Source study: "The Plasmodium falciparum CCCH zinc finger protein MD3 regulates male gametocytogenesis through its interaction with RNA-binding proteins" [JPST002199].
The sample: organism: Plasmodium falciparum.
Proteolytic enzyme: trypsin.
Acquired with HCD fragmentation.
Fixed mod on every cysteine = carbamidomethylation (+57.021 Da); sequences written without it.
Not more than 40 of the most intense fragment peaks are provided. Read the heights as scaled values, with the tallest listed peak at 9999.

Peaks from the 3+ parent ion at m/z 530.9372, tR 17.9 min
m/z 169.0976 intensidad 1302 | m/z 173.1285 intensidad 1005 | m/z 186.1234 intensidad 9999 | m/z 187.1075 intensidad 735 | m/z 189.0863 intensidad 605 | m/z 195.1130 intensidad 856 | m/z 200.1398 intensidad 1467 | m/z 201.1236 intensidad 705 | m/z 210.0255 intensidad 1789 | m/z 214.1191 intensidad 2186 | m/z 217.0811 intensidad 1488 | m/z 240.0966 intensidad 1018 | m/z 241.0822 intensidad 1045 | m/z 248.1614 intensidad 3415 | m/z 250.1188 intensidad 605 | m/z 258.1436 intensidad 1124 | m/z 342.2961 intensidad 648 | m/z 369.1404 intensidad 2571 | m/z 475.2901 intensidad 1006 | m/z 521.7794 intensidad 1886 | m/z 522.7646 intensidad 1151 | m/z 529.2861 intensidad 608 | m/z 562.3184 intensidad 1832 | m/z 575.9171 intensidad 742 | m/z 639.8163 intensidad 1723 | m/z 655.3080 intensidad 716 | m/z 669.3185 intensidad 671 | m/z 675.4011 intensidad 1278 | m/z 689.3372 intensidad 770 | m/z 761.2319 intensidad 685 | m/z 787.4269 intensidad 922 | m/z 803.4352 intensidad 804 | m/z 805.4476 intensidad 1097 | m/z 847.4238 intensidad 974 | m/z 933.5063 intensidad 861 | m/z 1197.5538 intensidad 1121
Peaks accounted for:
ion	m/z
y2	248.1614
y7	805.4476
y8	933.5063
y11 2+	639.8163
b2	214.1191
y7-H2O	787.4269
y9-H2O 2+	522.7646
a2	186.1234
int(VS-H2O)	169.0976
int(SI-CO)	173.1285
int(VS)	187.1075
int(SE-CO)	189.0863
int(SI)	201.1236
int(SE)	217.0811
Top hit: NVVSEEQSINKDTK - probable, 90%
PTMs: none
Theoretical neutral mass: 1589.7897 Da
Precursor error: +0.1 ppm
Matched intensity: 53%
Cleavages seen: 5 of 13
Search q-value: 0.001
Neutral mass: 1589.790 Da